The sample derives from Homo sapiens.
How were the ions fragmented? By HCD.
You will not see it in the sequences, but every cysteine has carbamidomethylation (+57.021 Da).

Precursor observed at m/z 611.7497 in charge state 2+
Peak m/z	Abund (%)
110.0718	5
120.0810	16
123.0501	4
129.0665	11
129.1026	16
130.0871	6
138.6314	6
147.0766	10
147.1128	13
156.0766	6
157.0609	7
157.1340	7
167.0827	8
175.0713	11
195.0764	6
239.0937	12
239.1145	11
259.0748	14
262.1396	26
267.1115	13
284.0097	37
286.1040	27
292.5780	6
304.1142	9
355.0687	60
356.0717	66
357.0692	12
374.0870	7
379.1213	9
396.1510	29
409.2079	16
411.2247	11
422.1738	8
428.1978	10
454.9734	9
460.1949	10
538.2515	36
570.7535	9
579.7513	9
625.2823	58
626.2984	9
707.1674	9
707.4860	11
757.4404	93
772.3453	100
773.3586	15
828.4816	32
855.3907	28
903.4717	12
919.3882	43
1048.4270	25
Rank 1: SSEM[Oxidation]FSEFDK, 99%
Intensity explained: 47% | Order taken from the database: none
What each peak is: imm(F) at 120.0810, y1-H2O+ at 129.1026, y1-NH3+ at 130.0871, a2+ at 147.0766, y1+ at 147.1128, b2-H2O+ at 157.0609, b2+ at 175.0713, y2+ at 262.1396, b3-H2O+ at 286.1040, b3+ at 304.1142, y3+ at 409.2079, y7-CH4SO++ at 428.1978, y7++ at 460.1949, y4+ at 538.2515, precursor-CH4SO++ at 579.7513, y5+ at 625.2823, y6+ at 772.3453, y7-CH4SO+ at 855.3907, y7+ at 919.3882, y8+ at 1048.4270